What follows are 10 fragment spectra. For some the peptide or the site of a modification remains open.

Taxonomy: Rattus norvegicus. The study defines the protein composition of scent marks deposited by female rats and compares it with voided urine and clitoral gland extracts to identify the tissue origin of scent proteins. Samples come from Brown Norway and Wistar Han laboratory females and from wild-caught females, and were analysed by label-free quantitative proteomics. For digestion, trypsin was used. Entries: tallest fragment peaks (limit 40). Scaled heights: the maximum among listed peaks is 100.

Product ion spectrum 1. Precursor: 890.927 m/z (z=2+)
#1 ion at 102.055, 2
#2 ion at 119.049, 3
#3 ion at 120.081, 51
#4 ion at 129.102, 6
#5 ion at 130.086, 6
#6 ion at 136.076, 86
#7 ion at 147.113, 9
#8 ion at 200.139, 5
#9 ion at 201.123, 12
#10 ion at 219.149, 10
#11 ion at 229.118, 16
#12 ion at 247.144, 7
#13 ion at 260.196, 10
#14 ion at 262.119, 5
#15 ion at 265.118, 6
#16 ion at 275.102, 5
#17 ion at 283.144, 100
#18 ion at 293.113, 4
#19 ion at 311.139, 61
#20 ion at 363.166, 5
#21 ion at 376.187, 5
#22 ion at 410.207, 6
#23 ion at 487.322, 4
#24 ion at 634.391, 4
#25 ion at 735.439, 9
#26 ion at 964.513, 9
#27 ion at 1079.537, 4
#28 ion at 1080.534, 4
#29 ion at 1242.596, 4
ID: YFVEYDGGN[+0.9840]TFNILK
Confidence: 95%
Modifications: deamidation on N9; Measured neutral mass: 1779.839 Da
Labelled peaks:
#1 ion at 102.055, 2 <Imm-E>
#2 ion at 119.049, 3 <n/a>
#3 ion at 120.081, 51 <Imm-F>
#4 ion at 129.102, 6 <y1-H2O>
#5 ion at 130.086, 6 <y1-NH3>
#6 ion at 136.076, 86 <Imm-Y>
#7 ion at 147.113, 9 <y1>
#8 ion at 200.139, 5 <n/a>
#9 ion at 201.123, 12 <internal-VE-CO>
#10 ion at 219.149, 10 <internal-FV-CO>
#11 ion at 229.118, 16 <internal-VE>
#12 ion at 247.144, 7 <internal-FV>
#13 ion at 260.196, 10 <y2>
#14 ion at 262.119, 5 <internal-FN>
#15 ion at 265.118, 6 <internal-EY-CO>
#16 ion at 275.102, 5 <internal-EY-H2O>
#17 ion at 283.144, 100 <a2>
#18 ion at 293.113, 4 <internal-EY>
#19 ion at 311.139, 61 <b2>
#20 ion at 363.166, 5 <internal-TFN>
#21 ion at 376.187, 5 <internal-FVE>
#22 ion at 410.207, 6 <b3>
#23 ion at 487.322, 4 <y4>
#24 ion at 634.391, 4 <y5>
#25 ion at 735.439, 9 <y6>
#26 ion at 964.513, 9 <y9>
#27 ion at 1079.537, 4 <y10>
#28 ion at 1080.534, 4 <y10 M+1>
#29 ion at 1242.596, 4 <y11>

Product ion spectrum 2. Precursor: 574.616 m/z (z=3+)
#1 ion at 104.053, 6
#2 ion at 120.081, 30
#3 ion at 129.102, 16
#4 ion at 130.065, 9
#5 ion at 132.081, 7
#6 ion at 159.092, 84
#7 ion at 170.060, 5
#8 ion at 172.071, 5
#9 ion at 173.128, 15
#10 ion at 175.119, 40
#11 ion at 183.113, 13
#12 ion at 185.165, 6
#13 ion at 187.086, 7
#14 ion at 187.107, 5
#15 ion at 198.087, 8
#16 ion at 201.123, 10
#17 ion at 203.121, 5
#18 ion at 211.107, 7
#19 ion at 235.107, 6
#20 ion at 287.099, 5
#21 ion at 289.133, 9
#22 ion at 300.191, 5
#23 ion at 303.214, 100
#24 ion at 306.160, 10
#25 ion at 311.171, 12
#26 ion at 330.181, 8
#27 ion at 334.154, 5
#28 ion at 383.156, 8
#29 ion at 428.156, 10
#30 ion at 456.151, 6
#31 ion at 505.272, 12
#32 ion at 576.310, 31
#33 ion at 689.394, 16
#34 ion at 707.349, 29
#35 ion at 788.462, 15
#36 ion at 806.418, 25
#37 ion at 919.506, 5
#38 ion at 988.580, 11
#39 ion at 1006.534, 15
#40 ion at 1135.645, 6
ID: LN[-17.0265]GDWFSIVMASDKR
Confidence: 70%
Measured neutral mass: 1720.826 Da
Labelled peaks:
#1 ion at 104.053, 6 <Imm-M>
#2 ion at 120.081, 30 <Imm-F>
#3 ion at 129.102, 16 <n/a>
#4 ion at 130.065, 9 <n/a>
#5 ion at 132.081, 7 <n/a>
#6 ion at 159.092, 84 <Imm-W>
#7 ion at 170.060, 5 <n/a>
#8 ion at 172.071, 5 <n/a>
#9 ion at 173.128, 15 <internal-SI-CO>
#10 ion at 175.119, 40 <y1>
#11 ion at 183.113, 13 <a2>
#12 ion at 185.165, 6 <n/a>
#13 ion at 187.086, 7 <n/a>
#14 ion at 187.107, 5 <n/a>
#15 ion at 198.087, 8 <n/a>
#16 ion at 201.123, 10 <internal-SI>
#17 ion at 203.121, 5 <n/a>
#18 ion at 211.107, 7 <b2>
#19 ion at 235.107, 6 <internal-FS>
#20 ion at 287.099, 5 <n/a>
#21 ion at 289.133, 9 <n/a>
#22 ion at 300.191, 5 <internal-SIV>
#23 ion at 303.214, 100 <y2>
#24 ion at 306.160, 10 <internal-WF-CO>
#25 ion at 311.171, 12 <n/a>
#26 ion at 330.181, 8 <n/a>
#27 ion at 334.154, 5 <internal-WF>
#28 ion at 383.156, 8 <b4>
#29 ion at 428.156, 10 <n/a>
#30 ion at 456.151, 6 <internal-N[-17.0265]GDW>
#31 ion at 505.272, 12 <y4>
#32 ion at 576.310, 31 <y5>
#33 ion at 689.394, 16 <n/a>
#34 ion at 707.349, 29 <y6>
#35 ion at 788.462, 15 <n/a>
#36 ion at 806.418, 25 <y7>
#37 ion at 919.506, 5 <y8>
#38 ion at 988.580, 11 <n/a>
#39 ion at 1006.534, 15 <y9>
#40 ion at 1135.645, 6 <n/a>

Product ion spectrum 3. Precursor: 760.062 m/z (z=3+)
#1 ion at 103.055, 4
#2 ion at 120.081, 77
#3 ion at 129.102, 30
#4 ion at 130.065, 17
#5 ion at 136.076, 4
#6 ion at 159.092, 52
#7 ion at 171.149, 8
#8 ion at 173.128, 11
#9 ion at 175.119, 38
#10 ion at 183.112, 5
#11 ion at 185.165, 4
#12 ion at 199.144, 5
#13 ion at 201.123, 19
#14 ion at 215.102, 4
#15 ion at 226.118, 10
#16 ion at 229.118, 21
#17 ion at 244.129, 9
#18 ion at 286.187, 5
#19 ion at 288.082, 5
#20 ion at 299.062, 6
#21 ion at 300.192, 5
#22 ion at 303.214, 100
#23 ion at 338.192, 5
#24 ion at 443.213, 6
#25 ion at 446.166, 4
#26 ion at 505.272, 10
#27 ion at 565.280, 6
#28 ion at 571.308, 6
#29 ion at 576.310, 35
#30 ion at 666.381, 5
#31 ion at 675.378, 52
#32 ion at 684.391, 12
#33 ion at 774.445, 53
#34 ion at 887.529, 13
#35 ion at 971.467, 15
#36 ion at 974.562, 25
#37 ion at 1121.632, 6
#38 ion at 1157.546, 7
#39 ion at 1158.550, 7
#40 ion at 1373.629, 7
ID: EQ[+0.9840]VRLDQETGFSITELQRK
Confidence: 45%
Alternatives: EQVRLDQ[+0.9840]ETGFSITELQRK 40%
Measured neutral mass: 2277.164 Da
Labelled peaks, taking the likeliest candidate:
#1 ion at 103.055, 4 <n/a>
#2 ion at 120.081, 77 <Imm-F>
#3 ion at 129.102, 30 <y1-H2O>
#4 ion at 130.065, 17 <n/a>
#5 ion at 136.076, 4 <n/a>
#6 ion at 159.092, 52 <n/a>
#7 ion at 171.149, 8 <n/a>
#8 ion at 173.128, 11 <internal-SI-CO>
#9 ion at 175.119, 38 <n/a>
#10 ion at 183.112, 5 <internal-SI-H2O>
#11 ion at 185.165, 4 <n/a>
#12 ion at 199.144, 5 <n/a>
#13 ion at 201.123, 19 <internal-SI>
#14 ion at 215.102, 4 <n/a>
#15 ion at 226.118, 10 <n/a>
#16 ion at 229.118, 21 <internal-Q[+0.9840]V>
#17 ion at 244.129, 9 <n/a>
#18 ion at 286.187, 5 <y2-NH3>
#19 ion at 288.082, 5 <n/a>
#20 ion at 299.062, 6 <n/a>
#21 ion at 300.192, 5 <n/a>
#22 ion at 303.214, 100 <y2>
#23 ion at 338.192, 5 <n/a>
#24 ion at 443.213, 6 <n/a>
#25 ion at 446.166, 4 <n/a>
#26 ion at 505.272, 10 <n/a>
#27 ion at 565.280, 6 <n/a>
#28 ion at 571.308, 6 <n/a>
#29 ion at 576.310, 35 <n/a>
#30 ion at 666.381, 5 <n/a>
#31 ion at 675.378, 52 <n/a>
#32 ion at 684.391, 12 <n/a>
#33 ion at 774.445, 53 <y6>
#34 ion at 887.529, 13 <y7>
#35 ion at 971.467, 15 <n/a>
#36 ion at 974.562, 25 <y8>
#37 ion at 1121.632, 6 <y9>
#38 ion at 1157.546, 7 <b10>
#39 ion at 1158.550, 7 <b10 M+1>
#40 ion at 1373.629, 7 <b12-H2O>

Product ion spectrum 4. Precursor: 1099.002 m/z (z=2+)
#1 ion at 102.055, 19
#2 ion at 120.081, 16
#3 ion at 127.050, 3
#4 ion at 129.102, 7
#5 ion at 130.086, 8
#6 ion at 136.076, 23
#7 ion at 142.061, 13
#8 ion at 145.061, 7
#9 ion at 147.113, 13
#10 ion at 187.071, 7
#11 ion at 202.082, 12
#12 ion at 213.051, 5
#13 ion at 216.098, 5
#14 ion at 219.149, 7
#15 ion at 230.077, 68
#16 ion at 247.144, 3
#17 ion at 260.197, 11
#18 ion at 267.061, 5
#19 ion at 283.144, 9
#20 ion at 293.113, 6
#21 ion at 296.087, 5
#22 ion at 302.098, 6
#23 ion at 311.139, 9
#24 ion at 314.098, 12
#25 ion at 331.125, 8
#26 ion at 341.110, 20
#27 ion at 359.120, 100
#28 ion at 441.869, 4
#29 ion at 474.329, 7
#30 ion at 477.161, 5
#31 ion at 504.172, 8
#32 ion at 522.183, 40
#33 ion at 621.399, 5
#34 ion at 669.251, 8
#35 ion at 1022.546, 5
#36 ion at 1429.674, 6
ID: [+57.0215]-DGEYFVEYDGENTFTILK
Confidence: 70%
Measured neutral mass: 2195.989 Da
Labelled peaks:
#1 ion at 102.055, 19 <Imm-E>
#2 ion at 120.081, 16 <Imm-F>
#3 ion at 127.050, 3 <n/a>
#4 ion at 129.102, 7 <y1-H2O>
#5 ion at 130.086, 8 <y1-NH3>
#6 ion at 136.076, 23 <Imm-Y>
#7 ion at 142.061, 13 <n/a>
#8 ion at 145.061, 7 <a1>
#9 ion at 147.113, 13 <y1>
#10 ion at 187.071, 7 <internal-GE>
#11 ion at 202.082, 12 <a2>
#12 ion at 213.051, 5 <n/a>
#13 ion at 216.098, 5 <internal-NT>
#14 ion at 219.149, 7 <internal-FV-CO>
#15 ion at 230.077, 68 <b2>
#16 ion at 247.144, 3 <internal-FV>
#17 ion at 260.197, 11 <y2>
#18 ion at 267.061, 5 <n/a>
#19 ion at 283.144, 9 <internal-YF-CO>
#20 ion at 293.113, 6 <internal-EY>
#21 ion at 296.087, 5 <n/a>
#22 ion at 302.098, 6 <internal-DGE>
#23 ion at 311.139, 9 <internal-YF>
#24 ion at 314.098, 12 <n/a>
#25 ion at 331.125, 8 <a3>
#26 ion at 341.110, 20 <b3-H2O>
#27 ion at 359.120, 100 <b3>
#28 ion at 441.869, 4 <n/a>
#29 ion at 474.329, 7 <y4>
#30 ion at 477.161, 5 <n/a>
#31 ion at 504.172, 8 <b4-H2O>
#32 ion at 522.183, 40 <b4>
#33 ion at 621.399, 5 <y5>
#34 ion at 669.251, 8 <b5>
#35 ion at 1022.546, 5 <y9>
#36 ion at 1429.674, 6 <y12>

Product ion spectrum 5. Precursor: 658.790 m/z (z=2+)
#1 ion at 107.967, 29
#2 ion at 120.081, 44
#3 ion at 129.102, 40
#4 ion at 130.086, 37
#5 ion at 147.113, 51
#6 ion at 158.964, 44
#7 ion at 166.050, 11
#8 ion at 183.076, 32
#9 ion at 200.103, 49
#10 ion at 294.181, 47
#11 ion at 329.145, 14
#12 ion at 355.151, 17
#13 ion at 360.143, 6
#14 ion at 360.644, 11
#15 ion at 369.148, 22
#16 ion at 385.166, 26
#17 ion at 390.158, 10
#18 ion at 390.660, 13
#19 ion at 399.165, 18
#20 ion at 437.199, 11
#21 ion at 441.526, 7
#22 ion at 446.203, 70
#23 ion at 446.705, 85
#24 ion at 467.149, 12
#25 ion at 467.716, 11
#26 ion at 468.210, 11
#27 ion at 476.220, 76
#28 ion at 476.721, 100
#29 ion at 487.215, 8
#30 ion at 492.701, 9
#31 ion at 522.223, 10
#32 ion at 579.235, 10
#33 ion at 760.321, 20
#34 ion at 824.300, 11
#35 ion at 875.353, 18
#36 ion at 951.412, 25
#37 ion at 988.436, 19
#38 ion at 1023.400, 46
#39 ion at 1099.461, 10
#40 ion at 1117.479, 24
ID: AQEIDQSNDFK plus a sodium ion in place of a proton (+21.982 Da), site not determined
Confidence: 90%
Protein: Isovaleryl-CoA dehydrogenase, mitochondrial (Ivd, P12007); Measured neutral mass: 1315.565 Da
Labelled peaks:
#1 ion at 107.967, 29 <n/a>
#2 ion at 120.081, 44 <Imm-F>
#3 ion at 129.102, 40 <y1-H2O>
#4 ion at 130.086, 37 <y1-NH3>
#5 ion at 147.113, 51 <y1>
#6 ion at 158.964, 44 <n/a>
#7 ion at 166.050, 11 <n/a>
#8 ion at 183.076, 32 <b2-NH3>
#9 ion at 200.103, 49 <b2>
#10 ion at 294.181, 47 <y2>
#11 ion at 329.145, 14 <b3>
#12 ion at 355.151, 17 <n/a>
#13 ion at 360.143, 6 <n/a>
#14 ion at 360.644, 11 <n/a>
#15 ion at 369.148, 22 <n/a>
#16 ion at 385.166, 26 <n/a>
#17 ion at 390.158, 10 <n/a>
#18 ion at 390.660, 13 <n/a>
#19 ion at 399.165, 18 <n/a>
#20 ion at 437.199, 11 <n/a>
#21 ion at 441.526, 7 <n/a>
#22 ion at 446.203, 70 <n/a>
#23 ion at 446.705, 85 <n/a>
#24 ion at 467.149, 12 <internal-QSND[+21.9819]>
#25 ion at 467.716, 11 <n/a>
#26 ion at 468.210, 11 <n/a>
#27 ion at 476.220, 76 <n/a>
#28 ion at 476.721, 100 <n/a>
#29 ion at 487.215, 8 <n/a>
#30 ion at 492.701, 9 <n/a>
#31 ion at 522.223, 10 <n/a>
#32 ion at 579.235, 10 <n/a>
#33 ion at 760.321, 20 <y6>
#34 ion at 824.300, 11 <n/a>
#35 ion at 875.353, 18 <y7>
#36 ion at 951.412, 25 <n/a>
#37 ion at 988.436, 19 <y8>
#38 ion at 1023.400, 46 <b9>
#39 ion at 1099.461, 10 <y9-H2O>
#40 ion at 1117.479, 24 <y9>

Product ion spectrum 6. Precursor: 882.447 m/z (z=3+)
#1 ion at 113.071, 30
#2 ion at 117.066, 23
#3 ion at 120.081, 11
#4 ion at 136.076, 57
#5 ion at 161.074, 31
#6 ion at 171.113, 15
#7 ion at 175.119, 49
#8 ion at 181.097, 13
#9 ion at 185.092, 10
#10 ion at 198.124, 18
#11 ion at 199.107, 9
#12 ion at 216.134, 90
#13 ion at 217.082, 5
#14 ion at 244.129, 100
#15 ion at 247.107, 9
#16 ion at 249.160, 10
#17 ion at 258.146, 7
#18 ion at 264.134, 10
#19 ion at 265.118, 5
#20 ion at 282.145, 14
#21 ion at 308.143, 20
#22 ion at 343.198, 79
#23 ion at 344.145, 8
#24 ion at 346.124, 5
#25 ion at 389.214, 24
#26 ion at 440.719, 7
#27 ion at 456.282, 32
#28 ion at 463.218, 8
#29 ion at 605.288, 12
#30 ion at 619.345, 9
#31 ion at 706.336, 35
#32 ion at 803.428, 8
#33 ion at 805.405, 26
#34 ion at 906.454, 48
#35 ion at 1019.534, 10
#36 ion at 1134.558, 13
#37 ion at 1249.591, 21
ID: [+57.0215]-SVVLYTTPTTYIDDITVTTDVDR
Confidence: 70%
Measured neutral mass: 2644.319 Da
Labelled peaks:
#1 ion at 113.071, 30 <n/a>
#2 ion at 117.066, 23 <a1>
#3 ion at 120.081, 11 <n/a>
#4 ion at 136.076, 57 <Imm-Y>
#5 ion at 161.074, 31 <n/a>
#6 ion at 171.113, 15 <internal-TP-CO>
#7 ion at 175.119, 49 <y1>
#8 ion at 181.097, 13 <internal-TP-H2O>
#9 ion at 185.092, 10 <n/a>
#10 ion at 198.124, 18 <n/a>
#11 ion at 199.107, 9 <internal-TP>
#12 ion at 216.134, 90 <a2>
#13 ion at 217.082, 5 <internal-TD>
#14 ion at 244.129, 100 <b2>
#15 ion at 247.107, 9 <internal-YT-H2O>
#16 ion at 249.160, 10 <n/a>
#17 ion at 258.146, 7 <n/a>
#18 ion at 264.134, 10 <n/a>
#19 ion at 265.118, 5 <internal-YT>
#20 ion at 282.145, 14 <n/a>
#21 ion at 308.143, 20 <n/a>
#22 ion at 343.198, 79 <b3>
#23 ion at 344.145, 8 <internal-IDD>
#24 ion at 346.124, 5 <n/a>
#25 ion at 389.214, 24 <y3>
#26 ion at 440.719, 7 <n/a>
#27 ion at 456.282, 32 <b4>
#28 ion at 463.218, 8 <internal-YTTP>
#29 ion at 605.288, 12 <y5>
#30 ion at 619.345, 9 <b5>
#31 ion at 706.336, 35 <y6>
#32 ion at 803.428, 8 <b7-H2O>
#33 ion at 805.405, 26 <y7>
#34 ion at 906.454, 48 <y8>
#35 ion at 1019.534, 10 <b9>
#36 ion at 1134.558, 13 <y10>
#37 ion at 1249.591, 21 <y11>

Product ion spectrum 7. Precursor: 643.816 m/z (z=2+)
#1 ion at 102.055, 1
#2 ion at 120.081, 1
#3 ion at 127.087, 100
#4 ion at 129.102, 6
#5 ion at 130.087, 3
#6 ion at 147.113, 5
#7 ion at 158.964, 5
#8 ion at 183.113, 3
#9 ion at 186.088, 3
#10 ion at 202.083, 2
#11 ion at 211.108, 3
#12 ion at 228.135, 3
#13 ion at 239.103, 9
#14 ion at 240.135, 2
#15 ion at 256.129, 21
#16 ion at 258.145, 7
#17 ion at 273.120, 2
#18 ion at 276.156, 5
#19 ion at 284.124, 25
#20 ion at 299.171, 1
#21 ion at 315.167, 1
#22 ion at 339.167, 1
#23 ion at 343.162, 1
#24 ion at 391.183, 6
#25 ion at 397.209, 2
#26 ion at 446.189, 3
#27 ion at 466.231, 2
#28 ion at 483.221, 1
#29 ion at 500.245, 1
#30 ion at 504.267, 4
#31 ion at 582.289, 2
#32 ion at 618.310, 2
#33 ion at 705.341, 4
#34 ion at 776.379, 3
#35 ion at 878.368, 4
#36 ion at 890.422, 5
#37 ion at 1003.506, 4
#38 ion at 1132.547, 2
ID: [+57.0215]-PEINASNLDEK
Confidence: 85%
Modifications: carbamidomethylation on the N-terminus; Protein: Isopentenyl-diphosphate Delta-isomerase 1 (Idi1, O35760); Measured neutral mass: 1285.617 Da
Labelled peaks:
#1 ion at 102.055, 1 <Imm-E>
#2 ion at 120.081, 1 <n/a>
#3 ion at 127.087, 100 <a1>
#4 ion at 129.102, 6 <y1-H2O>
#5 ion at 130.087, 3 <y1-NH3>
#6 ion at 147.113, 5 <y1>
#7 ion at 158.964, 5 <n/a>
#8 ion at 183.113, 3 <n/a>
#9 ion at 186.088, 3 <internal-NA>
#10 ion at 202.083, 2 <internal-SN>
#11 ion at 211.108, 3 <n/a>
#12 ion at 228.135, 3 <internal-IN>
#13 ion at 239.103, 9 <n/a>
#14 ion at 240.135, 2 <n/a>
#15 ion at 256.129, 21 <a2>
#16 ion at 258.145, 7 <y2-H2O>
#17 ion at 273.120, 2 <internal-NAS>
#18 ion at 276.156, 5 <y2>
#19 ion at 284.124, 25 <b2>
#20 ion at 299.171, 1 <internal-INA>
#21 ion at 315.167, 1 <internal-SNL>
#22 ion at 339.167, 1 <n/a>
#23 ion at 343.162, 1 <internal-NLD>
#24 ion at 391.183, 6 <y3>
#25 ion at 397.209, 2 <b3>
#26 ion at 446.189, 3 <n/a>
#27 ion at 466.231, 2 <n/a>
#28 ion at 483.221, 1 <n/a>
#29 ion at 500.245, 1 <n/a>
#30 ion at 504.267, 4 <y4>
#31 ion at 582.289, 2 <b5>
#32 ion at 618.310, 2 <y5>
#33 ion at 705.341, 4 <y6>
#34 ion at 776.379, 3 <y7>
#35 ion at 878.368, 4 <n/a>
#36 ion at 890.422, 5 <y8>
#37 ion at 1003.506, 4 <y9>
#38 ion at 1132.547, 2 <y10>

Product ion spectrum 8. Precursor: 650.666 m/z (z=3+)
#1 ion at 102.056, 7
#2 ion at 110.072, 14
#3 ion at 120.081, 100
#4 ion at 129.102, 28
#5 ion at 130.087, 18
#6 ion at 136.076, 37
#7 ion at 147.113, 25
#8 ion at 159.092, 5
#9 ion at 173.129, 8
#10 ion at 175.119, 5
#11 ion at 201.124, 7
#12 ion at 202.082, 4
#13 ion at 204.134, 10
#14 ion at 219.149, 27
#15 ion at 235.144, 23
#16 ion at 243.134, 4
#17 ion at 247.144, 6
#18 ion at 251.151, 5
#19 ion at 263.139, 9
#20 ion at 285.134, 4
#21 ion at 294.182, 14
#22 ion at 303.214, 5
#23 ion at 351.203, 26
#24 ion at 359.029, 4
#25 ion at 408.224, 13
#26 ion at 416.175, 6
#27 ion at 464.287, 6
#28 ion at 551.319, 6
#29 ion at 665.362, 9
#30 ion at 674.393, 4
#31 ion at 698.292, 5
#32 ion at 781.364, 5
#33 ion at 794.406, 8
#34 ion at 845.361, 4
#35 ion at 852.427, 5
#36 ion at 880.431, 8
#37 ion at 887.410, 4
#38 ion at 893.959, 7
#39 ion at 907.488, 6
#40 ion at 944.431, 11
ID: VFM[+15.9949]QH[+57.0215]IDVLENSLGFK
Confidence: 65%
Measured neutral mass: 1948.976 Da
Labelled peaks:
#1 ion at 102.056, 7 <Imm-E>
#2 ion at 110.072, 14 <Imm-H>
#3 ion at 120.081, 100 <Imm-F>
#4 ion at 129.102, 28 <y1-H2O>
#5 ion at 130.087, 18 <y1-NH3>
#6 ion at 136.076, 37 <n/a>
#7 ion at 147.113, 25 <y1>
#8 ion at 159.092, 5 <n/a>
#9 ion at 173.129, 8 <internal-SL-CO>
#10 ion at 175.119, 5 <n/a>
#11 ion at 201.124, 7 <internal-SL>
#12 ion at 202.082, 4 <internal-NS>
#13 ion at 204.134, 10 <n/a>
#14 ion at 219.149, 27 <a2>
#15 ion at 235.144, 23 <n/a>
#16 ion at 243.134, 4 <internal-LE>
#17 ion at 247.144, 6 <b2>
#18 ion at 251.151, 5 <n/a>
#19 ion at 263.139, 9 <n/a>
#20 ion at 285.134, 4 <n/a>
#21 ion at 294.182, 14 <y2>
#22 ion at 303.214, 5 <n/a>
#23 ion at 351.203, 26 <y3>
#24 ion at 359.029, 4 <n/a>
#25 ion at 408.224, 13 <n/a>
#26 ion at 416.175, 6 <n/a>
#27 ion at 464.287, 6 <y4>
#28 ion at 551.319, 6 <y5>
#29 ion at 665.362, 9 <y6>
#30 ion at 674.393, 4 <n/a>
#31 ion at 698.292, 5 <n/a>
#32 ion at 781.364, 5 <n/a>
#33 ion at 794.406, 8 <y7>
#34 ion at 845.361, 4 <n/a>
#35 ion at 852.427, 5 <y14++>
#36 ion at 880.431, 8 <b7-CH4SO>
#37 ion at 887.410, 4 <n/a>
#38 ion at 893.959, 7 <n/a>
#39 ion at 907.488, 6 <y8>
#40 ion at 944.431, 11 <b7>

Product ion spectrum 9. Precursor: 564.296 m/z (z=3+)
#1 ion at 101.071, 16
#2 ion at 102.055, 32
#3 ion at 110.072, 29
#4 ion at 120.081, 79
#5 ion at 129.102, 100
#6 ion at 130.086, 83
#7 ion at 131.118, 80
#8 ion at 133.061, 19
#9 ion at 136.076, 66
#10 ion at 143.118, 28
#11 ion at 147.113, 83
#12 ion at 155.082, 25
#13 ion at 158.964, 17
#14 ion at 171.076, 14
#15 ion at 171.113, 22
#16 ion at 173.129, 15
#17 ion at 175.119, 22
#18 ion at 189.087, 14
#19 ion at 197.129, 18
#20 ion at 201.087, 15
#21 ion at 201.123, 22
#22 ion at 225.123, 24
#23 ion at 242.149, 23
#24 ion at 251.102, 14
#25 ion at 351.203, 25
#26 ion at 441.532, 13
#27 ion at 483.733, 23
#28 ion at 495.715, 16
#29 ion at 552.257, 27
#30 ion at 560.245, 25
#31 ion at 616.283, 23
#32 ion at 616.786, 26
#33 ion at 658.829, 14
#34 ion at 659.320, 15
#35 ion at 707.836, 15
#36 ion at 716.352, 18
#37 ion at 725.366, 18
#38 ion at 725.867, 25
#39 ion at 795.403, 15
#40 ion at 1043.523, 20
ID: LQAELGIPQDQISIK plus a calcium ion in place of two protons (+37.947 Da), site not determined
Confidence: 40%
Measured neutral mass: 1689.866 Da
Labelled peaks:
#1 ion at 101.071, 16 <Imm-Q>
#2 ion at 102.055, 32 <Imm-E>
#3 ion at 110.072, 29 <n/a>
#4 ion at 120.081, 79 <n/a>
#5 ion at 129.102, 100 <y1-H2O>
#6 ion at 130.086, 83 <y1-NH3>
#7 ion at 131.118, 80 <n/a>
#8 ion at 133.061, 19 <n/a>
#9 ion at 136.076, 66 <n/a>
#10 ion at 143.118, 28 <n/a>
#11 ion at 147.113, 83 <y1>
#12 ion at 155.082, 25 <n/a>
#13 ion at 158.964, 17 <n/a>
#14 ion at 171.076, 14 <n/a>
#15 ion at 171.113, 22 <n/a>
#16 ion at 173.129, 15 <n/a>
#17 ion at 175.119, 22 <n/a>
#18 ion at 189.087, 14 <n/a>
#19 ion at 197.129, 18 <n/a>
#20 ion at 201.087, 15 <n/a>
#21 ion at 201.123, 22 <n/a>
#22 ion at 225.123, 24 <b2-NH3>
#23 ion at 242.149, 23 <b2>
#24 ion at 251.102, 14 <n/a>
#25 ion at 351.203, 25 <n/a>
#26 ion at 441.532, 13 <n/a>
#27 ion at 483.733, 23 <y8++>
#28 ion at 495.715, 16 <n/a>
#29 ion at 552.257, 27 <n/a>
#30 ion at 560.245, 25 <n/a>
#31 ion at 616.283, 23 <n/a>
#32 ion at 616.786, 26 <n/a>
#33 ion at 658.829, 14 <n/a>
#34 ion at 659.320, 15 <n/a>
#35 ion at 707.836, 15 <n/a>
#36 ion at 716.352, 18 <y13-H2O++>
#37 ion at 725.366, 18 <y13++>
#38 ion at 725.867, 25 <y13++ M+1>
#39 ion at 795.403, 15 <n/a>
#40 ion at 1043.523, 20 <n/a>

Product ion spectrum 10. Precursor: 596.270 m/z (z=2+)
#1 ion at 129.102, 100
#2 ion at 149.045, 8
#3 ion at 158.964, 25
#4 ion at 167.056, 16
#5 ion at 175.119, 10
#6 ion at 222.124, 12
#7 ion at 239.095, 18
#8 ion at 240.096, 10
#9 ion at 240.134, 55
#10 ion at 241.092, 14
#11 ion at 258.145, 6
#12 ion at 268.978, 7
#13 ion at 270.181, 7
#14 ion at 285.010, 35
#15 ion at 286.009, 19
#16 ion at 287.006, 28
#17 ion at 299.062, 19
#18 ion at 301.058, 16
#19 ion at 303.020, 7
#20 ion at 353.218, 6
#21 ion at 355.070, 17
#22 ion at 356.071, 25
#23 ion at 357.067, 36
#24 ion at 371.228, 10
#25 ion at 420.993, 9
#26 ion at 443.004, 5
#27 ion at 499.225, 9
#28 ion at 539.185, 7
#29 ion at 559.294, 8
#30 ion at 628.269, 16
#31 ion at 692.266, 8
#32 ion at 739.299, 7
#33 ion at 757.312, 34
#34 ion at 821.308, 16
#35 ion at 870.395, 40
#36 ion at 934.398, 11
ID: EKIEEN[-17.0265]GSM[+15.9949]R
Confidence: 70%
Measured neutral mass: 1190.525 Da
Labelled peaks:
#1 ion at 129.102, 100 <n/a>
#2 ion at 149.045, 8 <n/a>
#3 ion at 158.964, 25 <n/a>
#4 ion at 167.056, 16 <n/a>
#5 ion at 175.119, 10 <y1>
#6 ion at 222.124, 12 <n/a>
#7 ion at 239.095, 18 <n/a>
#8 ion at 240.096, 10 <n/a>
#9 ion at 240.134, 55 <b2-H2O>
#10 ion at 241.092, 14 <n/a>
#11 ion at 258.145, 6 <b2>
#12 ion at 268.978, 7 <n/a>
#13 ion at 270.181, 7 <n/a>
#14 ion at 285.010, 35 <n/a>
#15 ion at 286.009, 19 <n/a>
#16 ion at 287.006, 28 <n/a>
#17 ion at 299.062, 19 <n/a>
#18 ion at 301.058, 16 <n/a>
#19 ion at 303.020, 7 <n/a>
#20 ion at 353.218, 6 <b3-H2O>
#21 ion at 355.070, 17 <n/a>
#22 ion at 356.071, 25 <n/a>
#23 ion at 357.067, 36 <n/a>
#24 ion at 371.228, 10 <b3>
#25 ion at 420.993, 9 <n/a>
#26 ion at 443.004, 5 <n/a>
#27 ion at 499.225, 9 <y5-CH4SO>
#28 ion at 539.185, 7 <n/a>
#29 ion at 559.294, 8 <n/a>
#30 ion at 628.269, 16 <y6-CH4SO>
#31 ion at 692.266, 8 <y6>
#32 ion at 739.299, 7 <n/a>
#33 ion at 757.312, 34 <y7-CH4SO>
#34 ion at 821.308, 16 <y7>
#35 ion at 870.395, 40 <y8-CH4SO>
#36 ion at 934.398, 11 <y8>